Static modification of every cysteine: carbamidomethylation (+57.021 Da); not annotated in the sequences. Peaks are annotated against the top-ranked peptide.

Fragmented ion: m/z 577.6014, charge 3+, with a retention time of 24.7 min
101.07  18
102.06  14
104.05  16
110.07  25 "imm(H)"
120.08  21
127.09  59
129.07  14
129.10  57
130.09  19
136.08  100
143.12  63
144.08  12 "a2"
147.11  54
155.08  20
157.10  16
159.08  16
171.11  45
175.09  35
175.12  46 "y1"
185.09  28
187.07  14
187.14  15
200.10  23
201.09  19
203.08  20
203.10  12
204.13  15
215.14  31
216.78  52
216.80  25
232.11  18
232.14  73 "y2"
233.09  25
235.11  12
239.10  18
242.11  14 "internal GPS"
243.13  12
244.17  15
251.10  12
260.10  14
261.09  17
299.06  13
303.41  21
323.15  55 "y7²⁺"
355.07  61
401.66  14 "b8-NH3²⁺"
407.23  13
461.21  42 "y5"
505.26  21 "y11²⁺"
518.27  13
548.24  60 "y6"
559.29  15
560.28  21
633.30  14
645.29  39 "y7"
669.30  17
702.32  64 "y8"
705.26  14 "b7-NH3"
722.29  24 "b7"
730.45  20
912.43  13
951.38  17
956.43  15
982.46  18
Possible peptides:
- NGPDNHSPPLGPSGGN(deam)GR (0.90)
Chemical formula: C70H107N25O27
Mass error: +3.2 ppm
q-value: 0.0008
Protein match: Cubilin (Cubn, Q9JLB4)

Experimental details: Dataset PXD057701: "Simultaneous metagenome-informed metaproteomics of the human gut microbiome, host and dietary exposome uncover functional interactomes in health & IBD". Species in the dataset: Homo sapiens and Mus musculus. Metagenome-informed metaproteomics of stool and mucosa was used to profile host, dietary and microbial proteins together in mice and humans under colonization, diet changes, antibiotic perturbation and inflammation. These runs are mouse stool samples taken at different days of an antibiotic (ampicillin) perturbation. enzyme=trypsin. Fragmentation used: HCD.